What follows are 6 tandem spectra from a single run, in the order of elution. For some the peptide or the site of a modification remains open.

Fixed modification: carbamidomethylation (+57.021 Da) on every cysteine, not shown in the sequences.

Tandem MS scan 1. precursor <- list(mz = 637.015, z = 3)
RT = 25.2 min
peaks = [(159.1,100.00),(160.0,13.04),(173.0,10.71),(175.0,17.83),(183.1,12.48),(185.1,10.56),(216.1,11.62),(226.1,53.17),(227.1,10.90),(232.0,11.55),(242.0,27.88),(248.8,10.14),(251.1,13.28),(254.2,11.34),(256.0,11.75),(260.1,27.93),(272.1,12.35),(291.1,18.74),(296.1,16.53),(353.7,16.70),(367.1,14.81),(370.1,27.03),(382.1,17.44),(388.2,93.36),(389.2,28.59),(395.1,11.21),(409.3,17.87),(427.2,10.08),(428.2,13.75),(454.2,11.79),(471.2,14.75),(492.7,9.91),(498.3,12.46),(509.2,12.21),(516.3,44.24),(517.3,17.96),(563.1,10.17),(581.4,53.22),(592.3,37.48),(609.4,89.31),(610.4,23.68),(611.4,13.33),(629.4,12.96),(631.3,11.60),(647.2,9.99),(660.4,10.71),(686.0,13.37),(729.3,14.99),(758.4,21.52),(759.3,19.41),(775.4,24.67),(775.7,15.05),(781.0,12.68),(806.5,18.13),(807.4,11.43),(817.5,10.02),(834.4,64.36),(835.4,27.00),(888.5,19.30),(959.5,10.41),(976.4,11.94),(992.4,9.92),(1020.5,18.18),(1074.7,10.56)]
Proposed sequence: QNRPIPQWIQMKPGSK via the M+1 peak
Conf.: 99%
Also possible: n/a
Theoretical neutral mass: 1907.0200 Da
Assignments: imm(W) = 159.1; y2-H2O = 216.1; b2-NH3 = 226.1; b4^2 = 248.8; y3 = 291.1; b6^2 = 353.7; b3-NH3 = 382.1; y4 = 388.2; y4 13C = 389.2; y5 = 516.3; y5 13C = 517.3; a5 = 581.4; b5-NH3 = 592.3; b5 = 609.4; b5 13C = 610.4; y6-H2O = 629.4; b10^2 = 631.3; y6 = 647.2; y7-NH3 = 758.4; y7 = 775.4; b7-NH3 = 817.5; b7 = 834.4; b7 13C = 835.4; y8 = 888.5; b8 = 1020.5; y9 = 1074.7

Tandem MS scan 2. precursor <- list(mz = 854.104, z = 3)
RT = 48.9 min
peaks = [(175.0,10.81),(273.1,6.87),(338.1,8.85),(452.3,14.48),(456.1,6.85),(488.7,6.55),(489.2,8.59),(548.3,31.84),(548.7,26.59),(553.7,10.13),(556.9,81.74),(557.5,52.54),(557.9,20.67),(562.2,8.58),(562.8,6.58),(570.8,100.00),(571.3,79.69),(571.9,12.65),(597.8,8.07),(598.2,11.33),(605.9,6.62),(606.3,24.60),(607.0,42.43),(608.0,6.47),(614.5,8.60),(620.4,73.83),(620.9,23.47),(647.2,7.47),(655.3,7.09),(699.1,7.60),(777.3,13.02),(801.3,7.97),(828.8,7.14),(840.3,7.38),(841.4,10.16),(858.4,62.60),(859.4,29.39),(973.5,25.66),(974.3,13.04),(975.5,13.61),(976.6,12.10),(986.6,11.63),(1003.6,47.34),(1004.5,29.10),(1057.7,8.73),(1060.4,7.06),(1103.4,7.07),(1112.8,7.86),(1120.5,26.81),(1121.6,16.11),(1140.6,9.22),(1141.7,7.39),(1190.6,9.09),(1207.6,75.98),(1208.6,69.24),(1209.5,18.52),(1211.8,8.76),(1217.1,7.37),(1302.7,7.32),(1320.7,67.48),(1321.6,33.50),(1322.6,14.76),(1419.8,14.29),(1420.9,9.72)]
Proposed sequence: KALERELYHVISFDGSYVNYR via the M+1 peak
Conf.: 99%
Also possible: n/a
Theoretical neutral mass: 2558.2918 Da
Assignments: y1 = 175.0; y3 = 452.3; b9^2 = 570.8; b10^2 = 620.4; y6 = 801.3; y7-NH3 = 841.4; y7 = 858.4; y7 13C = 859.4; y8 = 973.5; y8 13C = 974.3; b8-NH3 = 986.6; b8 = 1003.6; b8 13C = 1004.5; y9 = 1120.5; y9 13C = 1121.6; b9 = 1140.6; b9 13C = 1141.7; y10-NH3 = 1190.6; y10 = 1207.6; y10 13C = 1208.6; y11-H2O = 1302.7; y11 = 1320.7; y11 13C = 1321.6; y12 = 1419.8; y12 13C = 1420.9

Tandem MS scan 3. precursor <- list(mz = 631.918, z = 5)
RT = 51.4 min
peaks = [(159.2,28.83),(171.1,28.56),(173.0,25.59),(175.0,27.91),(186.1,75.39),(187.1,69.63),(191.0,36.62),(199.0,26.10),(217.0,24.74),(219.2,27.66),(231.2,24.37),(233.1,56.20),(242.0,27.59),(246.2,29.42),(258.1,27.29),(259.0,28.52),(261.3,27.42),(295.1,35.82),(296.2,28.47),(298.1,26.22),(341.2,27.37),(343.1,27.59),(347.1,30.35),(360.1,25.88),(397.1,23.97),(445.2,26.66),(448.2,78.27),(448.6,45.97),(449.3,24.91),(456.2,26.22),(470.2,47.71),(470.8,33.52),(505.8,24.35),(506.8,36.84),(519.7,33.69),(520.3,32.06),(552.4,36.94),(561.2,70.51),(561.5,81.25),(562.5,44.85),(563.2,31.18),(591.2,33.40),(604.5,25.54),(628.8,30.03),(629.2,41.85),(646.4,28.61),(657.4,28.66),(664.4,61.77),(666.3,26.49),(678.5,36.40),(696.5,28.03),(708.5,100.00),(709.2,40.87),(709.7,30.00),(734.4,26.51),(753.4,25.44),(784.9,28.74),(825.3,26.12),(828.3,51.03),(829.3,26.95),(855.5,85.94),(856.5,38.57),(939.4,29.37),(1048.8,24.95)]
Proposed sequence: LKHYGPGWVSMANAGKDTN(deam)GSQFFITTVK
Conf.: 75%
Also possible: LKHYGPGWVSMAN(deam)AGKDTNGSQFFITTVK - 10%; LKHYGPGWVSMANAGKDTNGSQ(deam)FFITTVK - 5%
Assignments (first sequence): imm(W) = 159.2; b2 = 242.0; y2 = 246.2; y3 = 347.1; y4 = 448.2; b8^2 = 470.2; b9^2 = 519.7; y5 = 561.5; b12^2 = 664.4; b6 = 696.5; y6 = 708.5; b7 = 753.4; y7 = 855.5; y7 13C = 856.5; b8 = 939.4

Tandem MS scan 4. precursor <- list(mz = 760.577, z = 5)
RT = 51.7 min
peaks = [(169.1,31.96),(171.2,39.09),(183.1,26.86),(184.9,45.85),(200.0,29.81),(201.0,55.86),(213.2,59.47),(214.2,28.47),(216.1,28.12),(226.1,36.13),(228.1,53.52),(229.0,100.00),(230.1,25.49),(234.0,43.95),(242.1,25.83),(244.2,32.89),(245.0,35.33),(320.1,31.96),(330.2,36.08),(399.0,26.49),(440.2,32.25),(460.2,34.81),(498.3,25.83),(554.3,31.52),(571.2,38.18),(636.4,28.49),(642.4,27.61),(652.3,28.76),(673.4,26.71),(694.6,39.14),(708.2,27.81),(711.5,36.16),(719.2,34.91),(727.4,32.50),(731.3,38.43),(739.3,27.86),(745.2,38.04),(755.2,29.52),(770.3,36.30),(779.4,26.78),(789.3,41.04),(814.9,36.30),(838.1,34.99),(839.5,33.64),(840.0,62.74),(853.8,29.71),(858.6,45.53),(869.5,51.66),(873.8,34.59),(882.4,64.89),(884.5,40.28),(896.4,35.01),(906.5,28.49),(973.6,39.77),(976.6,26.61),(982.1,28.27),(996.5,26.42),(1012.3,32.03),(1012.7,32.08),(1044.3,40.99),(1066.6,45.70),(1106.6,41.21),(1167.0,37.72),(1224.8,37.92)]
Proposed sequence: LDTPDINIVLKQDMATEHPQAEVVKQESSMSESK via the M+1 peak
Conf.: 65%
Also possible: LDTPDIN(deam)IVLKQDMATEHPQAEVVKQESSMSESK - 20%
Assignments (first sequence): a2 = 201.0; y2-H2O = 216.1; b2 = 229.0; y2 = 234.0; b3 = 330.2; y7 = 755.2; b23^3 or y23-NH3^3 = 853.8; b8 = 882.4; y8 = 884.5; y9 = 1012.3; b28^3 = 1044.3; y21^2 = 1167.0; y22^2 = 1224.8

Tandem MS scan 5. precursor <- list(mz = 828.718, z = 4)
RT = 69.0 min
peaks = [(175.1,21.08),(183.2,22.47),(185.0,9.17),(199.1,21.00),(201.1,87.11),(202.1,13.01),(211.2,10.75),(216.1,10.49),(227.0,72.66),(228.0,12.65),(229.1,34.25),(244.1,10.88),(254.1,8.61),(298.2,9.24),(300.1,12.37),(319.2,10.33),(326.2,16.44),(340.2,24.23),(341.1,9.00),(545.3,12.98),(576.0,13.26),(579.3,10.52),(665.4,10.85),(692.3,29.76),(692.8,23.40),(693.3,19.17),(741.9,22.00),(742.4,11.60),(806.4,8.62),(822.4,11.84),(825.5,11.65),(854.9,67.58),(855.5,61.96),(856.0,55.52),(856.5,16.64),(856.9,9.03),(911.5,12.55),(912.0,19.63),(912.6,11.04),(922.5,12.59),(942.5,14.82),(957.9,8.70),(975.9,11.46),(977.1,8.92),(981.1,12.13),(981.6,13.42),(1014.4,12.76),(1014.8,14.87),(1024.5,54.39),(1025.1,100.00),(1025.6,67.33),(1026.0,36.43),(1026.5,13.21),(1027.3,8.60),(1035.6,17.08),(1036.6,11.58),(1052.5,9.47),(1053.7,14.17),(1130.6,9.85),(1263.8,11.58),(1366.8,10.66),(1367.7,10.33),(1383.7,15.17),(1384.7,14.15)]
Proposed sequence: DIASKKPLLSPIPELPEVPEMTPSIPSIRR via the M+1 peak
Conf.: 90%
Also possible: n/a
Theoretical neutral mass: 3309.8370 Da
Assignments: y1 = 175.1; a2 = 201.1; b2-H2O = 211.2; b2 = 229.1; b3 = 300.1; b11^2 = 576.0; y10^2 = 579.3; y12^2 = 692.3; y13^2 = 741.9; y14^2 = 806.4; a8 = 825.5; y15^2 = 854.9; y16^2 = 911.5; y17^2 or y26^3 = 975.9; y18^2 = 1024.5; b10-H2O = 1035.6; b10 = 1053.7; b12 = 1263.8; y12-NH3 = 1366.8; y12-NH3 13C = 1367.7; y12 = 1383.7; y12 13C = 1384.7

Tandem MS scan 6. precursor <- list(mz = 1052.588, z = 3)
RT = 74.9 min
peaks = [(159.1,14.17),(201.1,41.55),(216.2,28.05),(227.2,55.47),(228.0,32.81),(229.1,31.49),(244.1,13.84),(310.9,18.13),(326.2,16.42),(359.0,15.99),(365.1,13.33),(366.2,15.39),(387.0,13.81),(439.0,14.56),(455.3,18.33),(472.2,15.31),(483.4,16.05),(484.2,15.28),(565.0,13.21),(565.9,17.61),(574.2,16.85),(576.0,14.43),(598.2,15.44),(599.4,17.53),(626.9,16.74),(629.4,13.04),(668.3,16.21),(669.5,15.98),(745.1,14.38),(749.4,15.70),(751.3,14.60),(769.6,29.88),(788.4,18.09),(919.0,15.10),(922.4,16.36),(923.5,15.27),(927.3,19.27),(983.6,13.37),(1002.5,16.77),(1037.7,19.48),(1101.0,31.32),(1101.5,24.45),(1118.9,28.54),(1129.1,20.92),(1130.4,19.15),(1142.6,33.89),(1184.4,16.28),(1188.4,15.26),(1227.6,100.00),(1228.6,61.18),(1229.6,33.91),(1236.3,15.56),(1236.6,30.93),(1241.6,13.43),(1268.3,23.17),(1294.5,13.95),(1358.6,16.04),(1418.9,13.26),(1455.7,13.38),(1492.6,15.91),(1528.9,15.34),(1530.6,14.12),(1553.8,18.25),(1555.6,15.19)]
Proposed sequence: DIASKKPLLSPIPELPEVPEMTPSIPSIR via the M+1 peak
Conf.: 45%
Also possible: n/a
Assignments: a2 = 201.1; b4 = 387.0; y4-NH3 = 455.3; y4 = 472.2; y10^2 = 565.9; b11^2 = 576.0; y7 = 769.6; y10 = 1130.4; y11 = 1227.6; y11 13C = 1228.6; y13 = 1455.7

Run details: The biological source of the sample is Homo sapiens. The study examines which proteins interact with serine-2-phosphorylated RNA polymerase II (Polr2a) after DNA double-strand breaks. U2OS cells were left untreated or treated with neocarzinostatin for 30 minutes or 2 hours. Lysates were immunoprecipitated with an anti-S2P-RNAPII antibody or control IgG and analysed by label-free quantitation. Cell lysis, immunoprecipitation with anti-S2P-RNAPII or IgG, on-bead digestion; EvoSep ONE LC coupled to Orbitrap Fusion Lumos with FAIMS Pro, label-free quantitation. The digest was prepared with trypsin. MS/MS on Orbitrap Fusion Lumos, fragmentation by HCD. Fragment tolerance: 0.5 m/z.